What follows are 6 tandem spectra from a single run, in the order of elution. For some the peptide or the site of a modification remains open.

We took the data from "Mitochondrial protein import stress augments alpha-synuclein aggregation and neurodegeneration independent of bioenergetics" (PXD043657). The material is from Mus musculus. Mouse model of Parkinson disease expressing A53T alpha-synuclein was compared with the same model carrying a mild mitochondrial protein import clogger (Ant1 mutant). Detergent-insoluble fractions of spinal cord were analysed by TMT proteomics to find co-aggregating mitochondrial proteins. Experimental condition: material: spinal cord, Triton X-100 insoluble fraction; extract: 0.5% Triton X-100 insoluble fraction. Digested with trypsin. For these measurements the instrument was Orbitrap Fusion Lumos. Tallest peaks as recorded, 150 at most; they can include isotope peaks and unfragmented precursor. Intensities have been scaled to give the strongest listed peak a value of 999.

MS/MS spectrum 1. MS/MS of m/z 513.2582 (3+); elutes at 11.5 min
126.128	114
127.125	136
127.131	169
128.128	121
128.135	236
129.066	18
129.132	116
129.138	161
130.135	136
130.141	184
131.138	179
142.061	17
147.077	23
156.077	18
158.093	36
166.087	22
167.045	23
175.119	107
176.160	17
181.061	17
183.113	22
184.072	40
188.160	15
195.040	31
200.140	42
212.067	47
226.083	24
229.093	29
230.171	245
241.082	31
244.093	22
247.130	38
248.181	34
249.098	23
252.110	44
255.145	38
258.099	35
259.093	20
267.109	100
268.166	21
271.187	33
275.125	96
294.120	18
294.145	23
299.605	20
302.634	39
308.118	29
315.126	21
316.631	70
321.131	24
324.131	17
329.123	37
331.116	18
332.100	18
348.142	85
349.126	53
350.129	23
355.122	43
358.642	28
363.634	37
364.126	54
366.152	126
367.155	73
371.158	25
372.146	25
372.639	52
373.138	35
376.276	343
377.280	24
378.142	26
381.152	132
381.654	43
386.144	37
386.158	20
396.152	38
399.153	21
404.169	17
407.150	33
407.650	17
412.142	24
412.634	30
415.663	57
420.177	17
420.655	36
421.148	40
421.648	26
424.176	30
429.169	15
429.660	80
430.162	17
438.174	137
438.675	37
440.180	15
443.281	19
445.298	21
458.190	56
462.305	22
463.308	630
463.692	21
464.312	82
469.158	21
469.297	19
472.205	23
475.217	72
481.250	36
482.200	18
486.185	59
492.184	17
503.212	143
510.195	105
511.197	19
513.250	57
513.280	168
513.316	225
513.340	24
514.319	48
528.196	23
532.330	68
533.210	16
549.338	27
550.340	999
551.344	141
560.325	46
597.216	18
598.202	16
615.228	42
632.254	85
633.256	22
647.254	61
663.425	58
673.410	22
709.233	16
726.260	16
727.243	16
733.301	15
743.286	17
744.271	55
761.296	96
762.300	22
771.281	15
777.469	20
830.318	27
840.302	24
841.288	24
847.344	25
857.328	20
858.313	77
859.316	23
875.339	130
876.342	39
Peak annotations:
376.276 → y1 +K(+229.16)
463.308 → y2 +S
550.340 → y3 +S
663.425 → y4 +I
777.469 → y5 +N
229.093 → b2 +NN
366.152 → b3 +H
503.212 → b4 +H
252.110 → b4^2+
632.254 → b5 +E
316.631 → b5^2+
761.296 → b6 +E
381.152 → b6^2+
875.339 → b7 +N
438.174 → b7^2+
445.298 → y2-H2O
532.330 → y3-H2O
212.067 → b2-NH3
348.142 → b3-H2O
349.126 → b3-NH3
486.185 → b4-NH3
615.228 → b5-NH3
308.118 → b5-NH3^2+
743.286 → b6-H2O
744.271 → b6-NH3
372.146 → b6-H2O^2+
372.639 → b6-NH3^2+
857.328 → b7-H2O
858.313 → b7-NH3
429.169 → b7-H2O^2+
429.660 → b7-NH3^2+
475.217 → a4
733.301 → a6
847.344 → a7
226.083 → internal EN-H2O
241.082 → internal EE-H2O
244.093 → internal EN
247.130 → internal HH-CO
249.098 → internal HE-H2O
259.093 → internal EE
267.109 → internal HE
275.125 → internal HH
355.122 → internal EEN-H2O
373.138 → internal EEN
378.142 → internal HEE-H2O
386.158 → internal HHE-H2O
396.152 → internal HEE
404.169 → internal HHE
510.195 → internal HEEN
533.210 → internal HHEE
230.171 → tag ion
126.128 → reporter
127.125 → reporter
127.131 → reporter
128.128 → reporter
128.135 → reporter
129.132 → reporter
129.138 → reporter
130.135 → reporter
130.141 → reporter
131.138 → reporter
350.129 → b3-NH3 M+1
377.280 → y1 M+1
381.654 → b6^2+ M+1
430.162 → b7-NH3^2+ M+1
438.675 → b7^2+ M+1
464.312 → y2 M+1
511.197 → internal HEEN M+1
551.344 → y3 M+1
633.256 → b5 M+1
762.300 → b6 M+1
859.316 → b7-NH3 M+1
876.342 → b7 M+1
Suggested sequence: NNHHEENISSK(+229.16) (confidence 99%)
Calculated mass: 1536.7484 Da; Precursor error: +2.9 ppm; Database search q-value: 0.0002; Source protein: Spectrin alpha chain, non-erythrocytic 1 (Sptan1, P16546); Species: Mus musculus; Stretches of unproven order: none

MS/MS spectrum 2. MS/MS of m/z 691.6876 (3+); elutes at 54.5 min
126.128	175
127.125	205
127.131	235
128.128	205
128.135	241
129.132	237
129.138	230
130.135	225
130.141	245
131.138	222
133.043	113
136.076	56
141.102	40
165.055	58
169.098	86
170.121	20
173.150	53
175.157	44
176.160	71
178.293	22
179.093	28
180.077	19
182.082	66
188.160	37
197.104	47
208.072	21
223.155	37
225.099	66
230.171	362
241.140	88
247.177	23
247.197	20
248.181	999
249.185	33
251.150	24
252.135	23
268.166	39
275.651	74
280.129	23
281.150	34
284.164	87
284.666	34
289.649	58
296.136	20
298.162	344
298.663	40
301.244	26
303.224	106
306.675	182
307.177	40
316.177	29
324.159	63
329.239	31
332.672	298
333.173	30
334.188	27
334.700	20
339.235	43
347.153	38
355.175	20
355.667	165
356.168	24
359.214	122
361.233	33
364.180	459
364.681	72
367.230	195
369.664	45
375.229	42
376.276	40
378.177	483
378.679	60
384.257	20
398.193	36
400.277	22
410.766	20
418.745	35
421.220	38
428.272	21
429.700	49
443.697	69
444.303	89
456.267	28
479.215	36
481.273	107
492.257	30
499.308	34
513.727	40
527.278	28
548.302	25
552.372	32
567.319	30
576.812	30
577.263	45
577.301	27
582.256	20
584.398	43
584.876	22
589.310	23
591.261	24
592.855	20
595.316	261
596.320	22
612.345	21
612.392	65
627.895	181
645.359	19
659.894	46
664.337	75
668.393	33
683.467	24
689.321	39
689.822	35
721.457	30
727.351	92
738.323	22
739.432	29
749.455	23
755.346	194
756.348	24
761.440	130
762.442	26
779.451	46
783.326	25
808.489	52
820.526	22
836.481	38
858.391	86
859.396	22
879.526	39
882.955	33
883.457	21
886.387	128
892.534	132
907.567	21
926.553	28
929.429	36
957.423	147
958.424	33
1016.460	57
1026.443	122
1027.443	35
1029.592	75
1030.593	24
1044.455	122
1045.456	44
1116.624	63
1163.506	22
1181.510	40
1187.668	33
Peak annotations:
367.230 → b1 +(+229.16)-H
481.273 → b2 +N
241.140 → b2^2+
595.316 → b3 +N
298.162 → b3^2+
755.346 → b4 +C(+57.02)
378.177 → b4^2+
886.387 → b5 +M
443.697 → b5^2+
957.423 → b6 +A
479.215 → b6^2+
1044.455 → b7 +S
1181.510 → b8 +H
591.261 → b8^2+
577.301 → b3-H2O
289.649 → b3-NH3^2+
738.323 → b4-NH3
369.664 → b4-NH3^2+
1026.443 → b7-H2O
513.727 → b7-H2O^2+
1163.506 → b8-H2O
582.256 → b8-H2O^2+
689.321 → b10-H2O^2+
339.235 → a1
567.319 → a3
727.351 → a4
858.391 → a5
929.429 → a6
1016.460 → a7
268.166 → internal PAV
296.136 → internal ASH
133.043 → imm C(cam)
136.076 → imm Y
230.171 → tag ion
126.128 → reporter
127.125 → reporter
127.131 → reporter
128.128 → reporter
128.135 → reporter
129.132 → reporter
129.138 → reporter
130.135 → reporter
130.141 → reporter
131.138 → reporter
298.663 → b3^2+ M+1
378.679 → b4^2+ M+1
596.320 → b3 M+1
689.822 → b10-H2O^2+ M+1
756.348 → b4 M+1
859.396 → a5 M+1
958.424 → b6 M+1
1027.443 → b7-H2O M+1
1045.456 → b7 M+1
Suggested sequence: (+229.16)-HNNC(+57.02)MASHLTPAVYAR selected as M+2 (confidence 80%)

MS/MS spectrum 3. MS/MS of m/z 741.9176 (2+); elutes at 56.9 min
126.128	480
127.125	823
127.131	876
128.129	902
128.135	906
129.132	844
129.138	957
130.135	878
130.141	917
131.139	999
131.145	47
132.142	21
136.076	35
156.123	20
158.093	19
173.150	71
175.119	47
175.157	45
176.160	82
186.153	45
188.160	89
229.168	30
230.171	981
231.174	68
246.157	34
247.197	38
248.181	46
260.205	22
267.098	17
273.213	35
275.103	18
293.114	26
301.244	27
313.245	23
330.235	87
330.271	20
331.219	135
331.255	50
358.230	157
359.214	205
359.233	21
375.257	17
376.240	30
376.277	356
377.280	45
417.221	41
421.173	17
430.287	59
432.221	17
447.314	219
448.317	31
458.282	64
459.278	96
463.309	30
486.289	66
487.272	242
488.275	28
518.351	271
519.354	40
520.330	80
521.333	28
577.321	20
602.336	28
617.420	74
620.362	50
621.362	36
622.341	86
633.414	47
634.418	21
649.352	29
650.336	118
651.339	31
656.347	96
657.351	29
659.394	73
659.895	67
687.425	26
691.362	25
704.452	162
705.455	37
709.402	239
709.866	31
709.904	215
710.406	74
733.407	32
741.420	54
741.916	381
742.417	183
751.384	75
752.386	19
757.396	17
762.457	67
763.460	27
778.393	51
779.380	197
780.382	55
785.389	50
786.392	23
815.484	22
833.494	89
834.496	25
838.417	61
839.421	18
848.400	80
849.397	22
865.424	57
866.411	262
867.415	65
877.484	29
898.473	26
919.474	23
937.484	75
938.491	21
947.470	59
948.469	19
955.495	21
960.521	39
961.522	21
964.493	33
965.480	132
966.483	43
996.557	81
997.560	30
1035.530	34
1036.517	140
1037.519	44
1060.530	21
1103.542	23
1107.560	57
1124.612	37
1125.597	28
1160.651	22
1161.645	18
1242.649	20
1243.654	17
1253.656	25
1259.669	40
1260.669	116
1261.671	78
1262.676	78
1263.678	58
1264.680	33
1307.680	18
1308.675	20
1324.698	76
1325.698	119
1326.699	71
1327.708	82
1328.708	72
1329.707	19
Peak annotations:
376.277 → y1 +K(+229.16)
447.314 → y2 +A
518.351 → y3 +A
617.420 → y4 +V
704.452 → y5 +S
833.494 → y6 +E
996.557 → y7 +Y
1124.612 → y8 +Q
359.214 → b1 +(+229.16)-Q(+0.98)
487.272 → b2 +Q
650.336 → b3 +Y
779.380 → b4 +E
866.411 → b5 +S
965.480 → b6 +V
1036.517 → b7 +A
1107.560 → b8 +A
430.287 → y2-NH3
687.425 → y5-NH3
815.484 → y6-H2O
848.400 → b5-H2O
947.470 → b6-H2O
331.219 → a1
459.278 → a2
622.341 → a3
751.384 → a4
838.417 → a5
937.484 → a6
733.407 → precursor-NH3^2+
741.916 → precursor^2+
275.103 → internal YE-H2O
293.114 → internal YE
421.173 → internal QYE
136.076 → imm Y
230.171 → tag ion
126.128 → reporter
127.125 → reporter
127.131 → reporter
128.129 → reporter
128.135 → reporter
129.132 → reporter
129.138 → reporter
130.135 → reporter
130.141 → reporter
131.139 → reporter
131.145 → reporter
132.142 → reporter M+1
231.174 → tag ion M+1
377.280 → y1 M+1
448.317 → y2 M+1
488.275 → b2 M+1
519.354 → y3 M+1
651.339 → b3 M+1
705.455 → y5 M+1
742.417 → precursor^2+ M+1
752.386 → a4 M+1
780.382 → b4 M+1
834.496 → y6 M+1
839.421 → a5 M+1
849.397 → b5-H2O M+1
867.415 → b5 M+1
938.491 → a6 M+1
948.469 → b6-H2O M+1
966.483 → b6 M+1
997.560 → y7 M+1
1037.519 → b7 M+1
Suggested sequence: (+229.16)-Q(+0.98)QYESVAAK(+229.16) (confidence 75%); else (+229.16)-QQ(+0.98)YESVAAK(+229.16) (confidence 25%)
The fragments leave the site open.
Source protein: Vimentin (Vim, P20152); Species: Mus musculus

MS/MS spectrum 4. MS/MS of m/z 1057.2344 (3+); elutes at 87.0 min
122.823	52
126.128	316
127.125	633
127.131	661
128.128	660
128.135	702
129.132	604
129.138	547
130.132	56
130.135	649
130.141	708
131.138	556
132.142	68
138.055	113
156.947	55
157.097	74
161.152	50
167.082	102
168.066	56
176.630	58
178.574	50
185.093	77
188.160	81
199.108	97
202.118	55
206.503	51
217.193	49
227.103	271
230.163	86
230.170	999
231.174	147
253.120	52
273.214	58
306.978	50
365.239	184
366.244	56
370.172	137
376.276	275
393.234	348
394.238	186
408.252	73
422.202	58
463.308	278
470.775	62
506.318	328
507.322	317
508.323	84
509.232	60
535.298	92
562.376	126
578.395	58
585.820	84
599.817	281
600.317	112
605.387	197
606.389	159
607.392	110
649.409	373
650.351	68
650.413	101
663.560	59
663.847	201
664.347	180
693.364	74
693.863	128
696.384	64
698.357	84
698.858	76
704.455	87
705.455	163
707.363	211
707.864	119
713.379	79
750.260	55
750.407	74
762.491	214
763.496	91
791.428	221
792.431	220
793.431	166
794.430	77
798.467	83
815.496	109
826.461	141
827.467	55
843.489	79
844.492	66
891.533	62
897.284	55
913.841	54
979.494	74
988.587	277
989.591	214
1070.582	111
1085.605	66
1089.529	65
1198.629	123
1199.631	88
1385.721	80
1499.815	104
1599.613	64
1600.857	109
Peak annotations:
376.276 → y1 +K(+229.16)
463.308 → y2 +S
562.376 → y3 +V
649.409 → y4 +S
762.491 → y5 +I
891.533 → y6 +E
988.587 → y7 +P
843.489 → b6
470.775 → b7^2+ +P
535.298 → b8^2+ +E
1198.629 → b9 +E
599.817 → b9^2+
663.847 → b10^2+ +Q
707.363 → b11^2+ +S
1085.605 → y8-NH3
713.379 → b5-NH3
826.461 → b6-NH3
698.357 → b11-H2O^2+
815.496 → a6
370.172 → internal PSAN
230.170 → tag ion
126.128 → reporter
127.125 → reporter
127.131 → reporter
128.128 → reporter
128.135 → reporter
129.132 → reporter
129.138 → reporter
130.132 → reporter
130.135 → reporter
130.141 → reporter
131.138 → reporter
132.142 → reporter M+1
231.174 → tag ion M+1
600.317 → b9^2+ M+1
650.413 → y4 M+1
664.347 → b10^2+ M+1
698.858 → b11-H2O^2+ M+1
707.864 → b11^2+ M+1
763.496 → y5 M+1
827.467 → b6-NH3 M+1
844.492 → b6 M+1
989.591 → y7 M+1
1199.631 → b9 M+1
Suggested sequence: (+229.16)-TREGGLPEEQSLTPSPSANPEISVSK(+229.16) selected as M+1 (confidence 98%)
Calculated mass: 3167.6716 Da; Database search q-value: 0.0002; Source protein: LIM and calponin homology domains-containing protein 1 (Limch1, Q3UH68); Species: Mus musculus; Stretches of unproven order: T1-L6, L12-N19

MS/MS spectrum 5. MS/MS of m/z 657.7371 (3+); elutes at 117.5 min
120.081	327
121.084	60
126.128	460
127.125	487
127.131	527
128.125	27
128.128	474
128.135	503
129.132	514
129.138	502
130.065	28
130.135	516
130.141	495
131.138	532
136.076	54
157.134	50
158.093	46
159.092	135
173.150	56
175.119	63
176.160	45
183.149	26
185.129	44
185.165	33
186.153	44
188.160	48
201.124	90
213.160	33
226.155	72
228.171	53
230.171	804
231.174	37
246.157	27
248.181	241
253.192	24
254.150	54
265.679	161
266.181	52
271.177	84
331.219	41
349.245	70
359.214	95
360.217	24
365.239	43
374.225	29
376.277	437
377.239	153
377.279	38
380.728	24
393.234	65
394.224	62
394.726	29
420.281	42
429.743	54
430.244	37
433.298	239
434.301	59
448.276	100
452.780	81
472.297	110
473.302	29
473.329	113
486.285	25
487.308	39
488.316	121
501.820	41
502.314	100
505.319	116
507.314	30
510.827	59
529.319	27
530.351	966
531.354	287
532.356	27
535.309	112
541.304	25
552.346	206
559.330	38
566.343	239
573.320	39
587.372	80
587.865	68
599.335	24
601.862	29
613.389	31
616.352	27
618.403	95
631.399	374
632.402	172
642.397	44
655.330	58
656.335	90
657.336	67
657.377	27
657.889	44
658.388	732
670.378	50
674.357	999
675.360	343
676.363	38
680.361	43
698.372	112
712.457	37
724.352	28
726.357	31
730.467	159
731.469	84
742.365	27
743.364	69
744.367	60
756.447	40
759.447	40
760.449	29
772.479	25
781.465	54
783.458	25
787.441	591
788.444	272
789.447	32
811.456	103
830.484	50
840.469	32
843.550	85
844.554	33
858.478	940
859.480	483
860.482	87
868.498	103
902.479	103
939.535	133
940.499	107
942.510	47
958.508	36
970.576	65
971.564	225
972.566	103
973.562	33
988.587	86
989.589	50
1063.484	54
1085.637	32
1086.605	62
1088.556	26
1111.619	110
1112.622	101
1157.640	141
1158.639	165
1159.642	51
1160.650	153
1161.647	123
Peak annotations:
376.277 → y1 +K(+229.16)
433.298 → y2 +G
530.351 → y3 +P
265.679 → y3^2+
631.399 → y4 +T
730.467 → y5 +V
843.550 → y6 +I
359.214 → b1 +(+229.16)-E
472.297 → b2 +L
559.330 → b3 +S
674.357 → b4 +D
787.441 → b5 +I
858.478 → b6 +A
971.564 → b7 +L
613.389 → y4-H2O
712.457 → y5-H2O
840.469 → b6-H2O
331.219 → a1
759.447 → a5
830.484 → a6
157.134 → internal IA-CO
185.129 → internal IA
185.165 → internal IV-CO
201.124 → internal LS
213.160 → internal IV
230.171 → tag ion
126.128 → reporter
127.125 → reporter
127.131 → reporter
128.125 → reporter
128.128 → reporter
128.135 → reporter
129.132 → reporter
129.138 → reporter
130.135 → reporter
130.141 → reporter
131.138 → reporter
231.174 → tag ion M+1
266.181 → y3^2+ M+1
360.217 → b1 M+1
377.279 → y1 M+1
434.301 → y2 M+1
473.302 → b2 M+1
531.354 → y3 M+1
532.356 → y3 M+2
632.402 → y4 M+1
675.360 → b4 M+1
676.363 → b4 M+2
731.469 → y5 M+1
760.449 → a5 M+1
788.444 → b5 M+1
789.447 → b5 M+2
844.554 → y6 M+1
859.480 → b6 M+1
860.482 → b6 M+2
972.566 → b7 M+1
973.562 → b7 M+2
Suggested sequence: (+229.16)-ELSDIALRIVTPGK(+229.16) selected as M+1 (confidence 90%)
Calculated mass: 1969.1978 Da; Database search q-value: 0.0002; Source protein: Fructose-bisphosphate aldolase C (Aldoc, P05063); Species: Mus musculus; Stretches of unproven order: none

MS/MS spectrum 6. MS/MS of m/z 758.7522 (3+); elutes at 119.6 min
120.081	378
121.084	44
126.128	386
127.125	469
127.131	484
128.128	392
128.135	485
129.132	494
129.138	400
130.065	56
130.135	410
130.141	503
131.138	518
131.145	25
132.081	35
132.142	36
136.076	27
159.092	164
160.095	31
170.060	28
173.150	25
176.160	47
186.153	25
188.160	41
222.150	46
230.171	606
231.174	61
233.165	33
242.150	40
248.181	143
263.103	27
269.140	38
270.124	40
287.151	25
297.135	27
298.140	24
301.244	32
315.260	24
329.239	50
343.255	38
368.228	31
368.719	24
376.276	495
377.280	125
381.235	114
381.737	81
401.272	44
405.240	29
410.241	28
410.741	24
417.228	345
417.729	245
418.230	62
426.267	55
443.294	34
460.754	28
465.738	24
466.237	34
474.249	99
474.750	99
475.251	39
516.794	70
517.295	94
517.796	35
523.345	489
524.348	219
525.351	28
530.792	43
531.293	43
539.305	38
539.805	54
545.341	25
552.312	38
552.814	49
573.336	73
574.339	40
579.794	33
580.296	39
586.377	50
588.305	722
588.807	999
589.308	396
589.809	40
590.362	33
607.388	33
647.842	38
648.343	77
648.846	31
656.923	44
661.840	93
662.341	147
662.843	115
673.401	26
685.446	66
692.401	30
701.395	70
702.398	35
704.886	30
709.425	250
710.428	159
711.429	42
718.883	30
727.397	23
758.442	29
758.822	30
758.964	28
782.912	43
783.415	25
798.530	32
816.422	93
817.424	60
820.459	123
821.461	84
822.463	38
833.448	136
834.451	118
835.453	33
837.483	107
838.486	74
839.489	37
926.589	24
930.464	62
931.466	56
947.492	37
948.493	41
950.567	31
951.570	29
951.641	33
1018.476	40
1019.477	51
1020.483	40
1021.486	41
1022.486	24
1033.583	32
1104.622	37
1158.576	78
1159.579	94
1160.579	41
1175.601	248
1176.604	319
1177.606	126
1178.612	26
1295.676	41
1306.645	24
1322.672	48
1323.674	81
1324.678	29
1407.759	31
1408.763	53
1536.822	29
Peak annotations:
376.276 → y1 +K(+229.16)
523.345 → y2 +F
709.425 → y3 +W
837.483 → y4 +Q
950.567 → y5 +I
443.294 → b2 +(+229.16)-GR
222.150 → b2^2+
590.362 → b3 +F
833.448 → b5 +QD
417.228 → b5^2+
947.492 → b6 +N
474.249 → b6^2+
530.792 → b7^2+ +L
1175.601 → b8 +D
588.305 → b8^2+
1322.672 → b9 +F
661.840 → b9^2+
692.401 → y3-NH3
820.459 → y4-NH3
426.267 → b2-NH3
573.336 → b3-NH3
701.395 → b4-NH3
816.422 → b5-NH3
930.464 → b6-NH3
465.738 → b6-NH3^2+
1158.576 → b8-NH3
579.794 → b8-NH3^2+
242.150 → internal IQ
263.103 → internal DF
120.081 → imm F
159.092 → imm W
230.171 → tag ion
126.128 → reporter
127.125 → reporter
127.131 → reporter
128.128 → reporter
128.135 → reporter
129.132 → reporter
129.138 → reporter
130.135 → reporter
130.141 → reporter
131.138 → reporter
131.145 → reporter
121.084 → imm F M+1
132.142 → reporter M+1
160.095 → imm W M+1
231.174 → tag ion M+1
377.280 → y1 M+1
417.729 → b5^2+ M+1
418.230 → b5^2+ M+2
466.237 → b6-NH3^2+ M+1
474.750 → b6^2+ M+1
475.251 → b6^2+ M+2
524.348 → y2 M+1
525.351 → y2 M+2
531.293 → b7^2+ M+1
574.339 → b3-NH3 M+1
580.296 → b8-NH3^2+ M+1
588.807 → b8^2+ M+1
589.308 → b8^2+ M+2
589.809 → b8^2+ M+3
662.341 → b9^2+ M+1
662.843 → b9^2+ M+2
702.398 → b4-NH3 M+1
710.428 → y3 M+1
711.429 → y3 M+2
817.424 → b5-NH3 M+1
821.461 → y4-NH3 M+1
822.463 → y4-NH3 M+2
834.451 → b5 M+1
835.453 → b5 M+2
838.486 → y4 M+1
839.489 → y4 M+2
931.466 → b6-NH3 M+1
948.493 → b6 M+1
951.570 → y5 M+1
1159.579 → b8-NH3 M+1
1160.579 → b8-NH3 M+2
1176.604 → b8 M+1
1177.606 → b8 M+2
1178.612 → b8 M+3
1323.674 → b9 M+1
1324.678 → b9 M+2
Suggested sequence: (+229.16)-GRFQDNLDFIQWFK(+229.16) selected as M+2 (confidence 99%)
Calculated mass: 2271.2206 Da; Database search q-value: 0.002; Source protein: Microtubule-associated protein RP/EB family member 2 (Mapre2, Q8R001); Species: Mus musculus; Stretches of unproven order: G1-R2, Q4-D5